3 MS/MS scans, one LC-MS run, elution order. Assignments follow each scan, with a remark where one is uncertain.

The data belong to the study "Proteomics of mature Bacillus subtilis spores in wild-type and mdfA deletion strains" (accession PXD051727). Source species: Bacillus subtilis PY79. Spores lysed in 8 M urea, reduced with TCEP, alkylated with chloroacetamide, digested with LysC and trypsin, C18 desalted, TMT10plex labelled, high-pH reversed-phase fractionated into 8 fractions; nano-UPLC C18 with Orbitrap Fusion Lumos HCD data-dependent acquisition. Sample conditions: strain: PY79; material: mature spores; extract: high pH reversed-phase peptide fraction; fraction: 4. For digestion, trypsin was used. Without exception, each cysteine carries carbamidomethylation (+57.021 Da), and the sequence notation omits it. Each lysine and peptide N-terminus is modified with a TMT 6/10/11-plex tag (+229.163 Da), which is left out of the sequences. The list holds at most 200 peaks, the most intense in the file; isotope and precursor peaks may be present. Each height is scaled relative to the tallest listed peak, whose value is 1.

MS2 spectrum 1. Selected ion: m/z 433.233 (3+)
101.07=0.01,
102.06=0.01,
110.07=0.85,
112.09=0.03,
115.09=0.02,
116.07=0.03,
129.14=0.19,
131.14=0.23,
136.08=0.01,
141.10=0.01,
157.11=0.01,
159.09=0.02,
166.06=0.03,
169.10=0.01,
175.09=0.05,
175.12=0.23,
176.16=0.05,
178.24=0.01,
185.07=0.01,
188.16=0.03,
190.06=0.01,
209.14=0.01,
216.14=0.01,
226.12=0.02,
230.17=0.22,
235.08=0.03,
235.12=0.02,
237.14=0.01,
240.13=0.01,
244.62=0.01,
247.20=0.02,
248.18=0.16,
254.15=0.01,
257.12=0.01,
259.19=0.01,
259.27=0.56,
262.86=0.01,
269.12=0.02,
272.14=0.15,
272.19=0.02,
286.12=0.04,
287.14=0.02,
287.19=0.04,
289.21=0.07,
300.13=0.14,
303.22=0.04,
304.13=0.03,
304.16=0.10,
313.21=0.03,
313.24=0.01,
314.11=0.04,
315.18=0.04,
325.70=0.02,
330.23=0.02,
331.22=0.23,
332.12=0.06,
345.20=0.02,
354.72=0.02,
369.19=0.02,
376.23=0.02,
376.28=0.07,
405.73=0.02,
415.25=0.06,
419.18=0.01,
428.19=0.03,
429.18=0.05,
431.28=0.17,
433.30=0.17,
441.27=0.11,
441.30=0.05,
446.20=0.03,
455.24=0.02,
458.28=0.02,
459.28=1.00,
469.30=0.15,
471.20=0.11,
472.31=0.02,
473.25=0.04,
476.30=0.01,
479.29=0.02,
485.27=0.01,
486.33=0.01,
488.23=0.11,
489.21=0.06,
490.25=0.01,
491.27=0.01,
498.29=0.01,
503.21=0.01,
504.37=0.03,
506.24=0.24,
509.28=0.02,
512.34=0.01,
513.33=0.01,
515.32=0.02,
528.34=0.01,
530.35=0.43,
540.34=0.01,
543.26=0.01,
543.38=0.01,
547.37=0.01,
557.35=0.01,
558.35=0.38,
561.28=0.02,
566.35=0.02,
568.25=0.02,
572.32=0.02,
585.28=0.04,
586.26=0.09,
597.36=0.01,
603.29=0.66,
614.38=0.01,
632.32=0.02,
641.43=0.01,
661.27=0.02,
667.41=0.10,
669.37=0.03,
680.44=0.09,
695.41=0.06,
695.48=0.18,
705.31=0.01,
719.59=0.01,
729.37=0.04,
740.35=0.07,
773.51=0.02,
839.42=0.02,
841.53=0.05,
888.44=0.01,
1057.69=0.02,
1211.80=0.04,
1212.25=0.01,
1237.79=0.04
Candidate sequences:
1. TQVHPW[Oxidation]ER | 0.75
2. anything else | 0.25
Explained peaks: b(2) at 459.28; immonium H at 110.07; y(4) at 603.29; a(3) at 530.35; b(3) at 558.35; y(3) at 506.24; y(1) at 175.12; reporter ion at 131.14; b(1) at 331.22; tag ion at 230.17; reporter ion at 129.14; a(2) at 431.28; internal PW[Oxidation]-CO at 272.14; internal PW[Oxidation] at 300.13; b(2)-H2O at 441.27; y(3)-H2O at 488.23; y(2) at 304.16; a(4) at 667.41; y(4)-NH3 at 586.26; y(5) at 740.35; y(3)-NH3 at 489.21; b(4) at 695.41; internal W[Oxidation]E at 332.12; internal PW[Oxidation]E at 429.18; internal W[Oxidation]E-H2O at 314.11; a(1) at 303.22; y(4)-H2O at 585.28; immonium R-NH3 at 112.09; internal W[Oxidation]E-CO at 304.13; y(2)-NH3 at 287.14; internal HP at 235.12; immonium W at 159.09; y(6) at 839.42; internal VH-CO at 209.14; y(3)-H2O++ at 244.62; immonium Q at 101.07; y(1)-H2O at 157.11; internal VH at 237.14; immonium E at 102.06; b(3)-H2O at 540.34

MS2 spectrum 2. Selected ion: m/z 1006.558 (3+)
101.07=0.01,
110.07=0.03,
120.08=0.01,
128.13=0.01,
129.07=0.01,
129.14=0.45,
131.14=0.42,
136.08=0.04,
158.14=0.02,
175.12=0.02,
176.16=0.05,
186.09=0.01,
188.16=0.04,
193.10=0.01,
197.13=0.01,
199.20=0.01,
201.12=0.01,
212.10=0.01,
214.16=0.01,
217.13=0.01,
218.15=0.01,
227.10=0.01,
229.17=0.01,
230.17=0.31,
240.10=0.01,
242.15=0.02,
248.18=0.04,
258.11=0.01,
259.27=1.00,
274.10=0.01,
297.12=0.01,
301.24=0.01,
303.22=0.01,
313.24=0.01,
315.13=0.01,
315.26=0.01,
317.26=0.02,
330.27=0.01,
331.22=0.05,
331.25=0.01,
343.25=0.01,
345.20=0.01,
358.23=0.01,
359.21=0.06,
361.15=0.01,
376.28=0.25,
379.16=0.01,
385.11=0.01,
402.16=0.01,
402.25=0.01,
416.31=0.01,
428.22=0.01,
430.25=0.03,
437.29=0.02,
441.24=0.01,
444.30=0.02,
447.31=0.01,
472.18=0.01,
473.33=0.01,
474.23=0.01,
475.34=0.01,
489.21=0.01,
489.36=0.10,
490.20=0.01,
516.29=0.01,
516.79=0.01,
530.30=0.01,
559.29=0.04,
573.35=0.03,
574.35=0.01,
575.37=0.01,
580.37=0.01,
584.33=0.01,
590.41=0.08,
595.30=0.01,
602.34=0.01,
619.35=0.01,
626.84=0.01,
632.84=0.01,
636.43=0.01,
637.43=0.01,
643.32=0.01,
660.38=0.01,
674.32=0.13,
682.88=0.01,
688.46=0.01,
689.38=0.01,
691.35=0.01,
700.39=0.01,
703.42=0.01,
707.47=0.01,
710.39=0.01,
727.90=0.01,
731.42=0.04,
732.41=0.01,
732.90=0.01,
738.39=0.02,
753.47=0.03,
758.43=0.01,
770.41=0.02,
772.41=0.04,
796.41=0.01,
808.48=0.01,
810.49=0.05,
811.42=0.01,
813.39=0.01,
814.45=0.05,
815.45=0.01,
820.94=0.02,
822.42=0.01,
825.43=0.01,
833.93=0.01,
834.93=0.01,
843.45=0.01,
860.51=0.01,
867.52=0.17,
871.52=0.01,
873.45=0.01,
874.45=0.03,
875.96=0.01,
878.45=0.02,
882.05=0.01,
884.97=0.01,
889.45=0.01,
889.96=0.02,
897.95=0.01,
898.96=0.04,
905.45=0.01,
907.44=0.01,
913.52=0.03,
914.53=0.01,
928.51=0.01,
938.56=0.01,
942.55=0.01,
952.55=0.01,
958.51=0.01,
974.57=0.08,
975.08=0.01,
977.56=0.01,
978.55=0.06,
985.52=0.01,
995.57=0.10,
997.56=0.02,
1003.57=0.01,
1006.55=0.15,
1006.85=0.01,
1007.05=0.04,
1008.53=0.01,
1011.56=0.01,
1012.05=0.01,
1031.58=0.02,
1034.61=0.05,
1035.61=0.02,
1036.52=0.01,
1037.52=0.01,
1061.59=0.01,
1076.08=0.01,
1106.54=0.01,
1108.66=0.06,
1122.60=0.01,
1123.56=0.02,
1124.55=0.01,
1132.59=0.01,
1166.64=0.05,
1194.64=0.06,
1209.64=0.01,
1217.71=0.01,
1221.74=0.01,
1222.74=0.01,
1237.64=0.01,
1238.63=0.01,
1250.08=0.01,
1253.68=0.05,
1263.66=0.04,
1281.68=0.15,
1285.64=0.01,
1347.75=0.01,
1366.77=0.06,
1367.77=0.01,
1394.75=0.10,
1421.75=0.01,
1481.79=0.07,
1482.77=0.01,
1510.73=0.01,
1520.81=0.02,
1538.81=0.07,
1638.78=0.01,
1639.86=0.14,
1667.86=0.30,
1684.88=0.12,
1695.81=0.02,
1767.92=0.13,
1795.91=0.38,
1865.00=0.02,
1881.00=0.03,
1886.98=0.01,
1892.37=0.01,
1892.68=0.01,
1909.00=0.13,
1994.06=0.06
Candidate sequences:
1. EAEDKYSISGEQLLQGGYTIK via the M+1 peak | 0.99
PTMs: only the fixed ones
Formula: C126[13C]12H221N28[15N]3O43
Monoisotopic mass: 3015.6373 Da
Intensity explained: 60%
Bond coverage: 20 of 20
Explained peaks: reporter ion at 129.14; reporter ion at 131.14; b(12) at 1795.91; tag ion at 230.17; b(11) at 1667.86; y(1) at 376.28; y(6) at 867.52; b(7) at 1281.68; a(11) at 1639.86; b(4) at 674.32; a(12) at 1767.92; b(13) at 1909.00; y(2) at 489.36; y(7) at 995.57; b(8) at 1394.75; y(3) at 590.41; b(10) at 1538.81; b(9) at 1481.79; b(1) at 359.21; y(7)-NH3 at 978.55; a(8) at 1366.77; y(8) at 1108.66; b(6) at 1194.64; a(6) at 1166.64; y(5) at 810.49; a(7) at 1253.68; a(1) at 331.22; y(11)-NH3++ at 731.42; b(3) at 559.29; immonium Y at 136.08; b(7)-H2O at 1263.66; a(13) at 1881.00; y(4) at 753.47; b(2) at 430.25; b(10)-H2O at 1520.81; b(5) at 1031.58; internal QL at 242.15; y(7)-H2O at 977.56; internal GEQ at 315.13; b(5)++ isotope at 516.79; a(8) isotope at 1367.77; reporter ion at 128.13; a(2) at 402.25; immonium Q at 101.07; y(9) isotope at 1222.74; internal SGEQ at 402.16; b(11)-H2O++ at 825.43; internal GGYT at 379.16; b(5)++ at 516.29; internal SGE at 274.10; internal EQ at 258.11; b(17)++ at 1132.59; y(9) at 1221.74; internal GEQ-H2O at 297.12; internal QL-CO at 214.16; internal EDK at 602.34; internal SI at 201.12; internal GEQL at 428.22; internal EQ-H2O at 240.10; internal EDK-H2O at 584.33; internal QG at 186.09

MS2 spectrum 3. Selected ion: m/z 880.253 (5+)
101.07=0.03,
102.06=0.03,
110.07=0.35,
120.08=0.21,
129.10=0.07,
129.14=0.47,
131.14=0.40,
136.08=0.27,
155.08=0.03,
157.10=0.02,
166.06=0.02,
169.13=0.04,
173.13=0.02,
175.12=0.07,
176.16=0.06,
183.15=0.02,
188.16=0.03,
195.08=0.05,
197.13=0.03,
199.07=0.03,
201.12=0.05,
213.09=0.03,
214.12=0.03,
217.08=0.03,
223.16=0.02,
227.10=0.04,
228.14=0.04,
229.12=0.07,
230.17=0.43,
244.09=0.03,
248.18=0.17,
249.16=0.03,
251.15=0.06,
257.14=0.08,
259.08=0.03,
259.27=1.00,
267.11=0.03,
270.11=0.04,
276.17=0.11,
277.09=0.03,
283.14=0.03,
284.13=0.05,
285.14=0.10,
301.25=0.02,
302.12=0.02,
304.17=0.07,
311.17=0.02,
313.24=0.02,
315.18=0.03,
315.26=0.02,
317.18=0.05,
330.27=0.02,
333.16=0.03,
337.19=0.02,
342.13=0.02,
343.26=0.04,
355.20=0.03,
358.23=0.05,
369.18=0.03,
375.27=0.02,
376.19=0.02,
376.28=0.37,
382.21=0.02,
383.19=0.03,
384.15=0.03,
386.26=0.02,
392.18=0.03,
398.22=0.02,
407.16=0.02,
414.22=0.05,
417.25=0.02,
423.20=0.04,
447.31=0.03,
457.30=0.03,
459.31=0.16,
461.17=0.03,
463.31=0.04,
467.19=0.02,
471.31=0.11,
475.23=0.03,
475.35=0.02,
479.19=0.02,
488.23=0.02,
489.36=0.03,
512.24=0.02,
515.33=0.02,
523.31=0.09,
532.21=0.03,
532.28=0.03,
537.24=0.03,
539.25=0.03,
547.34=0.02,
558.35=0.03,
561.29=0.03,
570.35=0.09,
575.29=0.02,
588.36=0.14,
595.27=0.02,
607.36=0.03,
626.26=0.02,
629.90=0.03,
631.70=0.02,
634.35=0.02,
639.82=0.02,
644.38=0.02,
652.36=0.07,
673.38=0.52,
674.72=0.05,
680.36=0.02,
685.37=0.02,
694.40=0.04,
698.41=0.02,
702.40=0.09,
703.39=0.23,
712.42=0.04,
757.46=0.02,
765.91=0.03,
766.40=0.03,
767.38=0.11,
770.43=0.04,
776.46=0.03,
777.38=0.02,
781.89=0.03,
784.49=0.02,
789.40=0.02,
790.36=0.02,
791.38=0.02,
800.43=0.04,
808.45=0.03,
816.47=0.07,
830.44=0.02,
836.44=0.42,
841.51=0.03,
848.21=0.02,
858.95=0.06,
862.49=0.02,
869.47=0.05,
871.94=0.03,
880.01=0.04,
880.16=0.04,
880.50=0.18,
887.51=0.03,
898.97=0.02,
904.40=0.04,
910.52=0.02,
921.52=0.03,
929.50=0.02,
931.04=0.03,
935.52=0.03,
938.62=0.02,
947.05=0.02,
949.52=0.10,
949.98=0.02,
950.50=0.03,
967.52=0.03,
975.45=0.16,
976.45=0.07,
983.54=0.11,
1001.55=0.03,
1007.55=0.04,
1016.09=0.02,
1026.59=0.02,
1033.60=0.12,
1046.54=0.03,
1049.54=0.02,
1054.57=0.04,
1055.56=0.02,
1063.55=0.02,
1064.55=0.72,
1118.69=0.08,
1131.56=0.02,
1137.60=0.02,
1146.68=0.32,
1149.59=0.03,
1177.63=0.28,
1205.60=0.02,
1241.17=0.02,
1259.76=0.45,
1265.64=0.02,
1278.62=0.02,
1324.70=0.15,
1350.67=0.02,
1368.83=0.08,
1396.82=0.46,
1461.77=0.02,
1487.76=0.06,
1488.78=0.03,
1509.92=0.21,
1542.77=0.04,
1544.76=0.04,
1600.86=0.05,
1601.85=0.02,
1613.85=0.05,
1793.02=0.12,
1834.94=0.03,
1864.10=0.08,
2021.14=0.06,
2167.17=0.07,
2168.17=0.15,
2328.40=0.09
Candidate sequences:
1. LNTDYIDLFYIHFPDEHTPKDEAVNALN[Deamidated]EM[Oxidation]K | 0.65
2. LNTDYIDLFYIHFPDEHTPKDEAVN[Deamidated]ALNEM[Oxidation]K | 0.15
3. LNTDYIDLFYIHFPDEHTPKDEAVNALNEM[Oxidation]K via the M+1 peak | 0.05
The 1 Da shift has two readings: isotope or deamidation.
Explained peaks, assuming the first: b(7) at 1064.55; b(4) at 673.38; reporter ion at 129.14; tag ion at 230.17; b(5) at 836.44; reporter ion at 131.14; y(1) at 376.28; immonium H at 110.07; b(8) at 1177.63; immonium Y at 136.08; y(4)-CH4SO at 703.39; immonium F at 120.08; y(2)-CH4SO at 459.31; b(9) at 1324.70; y(3)-CH4SO at 588.36; y(4) at 767.38; b(6) at 949.52; internal PKD at 570.35; y(2) at 523.31; y(3) at 652.36; y(5)-CH4SO at 816.47; b(10) at 1487.76; internal YIH at 414.22; b(11) at 1600.86; internal PKDEA at 770.43; b(1) at 343.26; b(10) isotope at 1488.78; internal FYIH at 561.29; b(2) at 457.30; y(7)-CH4SO at 1001.55; y(13)-CH4SO++ at 935.52; b(3) at 558.35; a(6) at 921.52; a(5) at 808.45; internal DLFY at 539.25; internal DYI at 392.18; y(6)-CH4SO at 887.51; y(13)++ at 967.52; b(25)+++ at 1149.59; immonium E at 102.06; b(7)-H2O at 1046.54; internal DLF at 376.19; internal PDE at 342.13; internal IHF at 398.22; a(1) at 315.26; internal PDEH at 479.19; y(3)-H2O at 634.35; b(11) isotope at 1601.85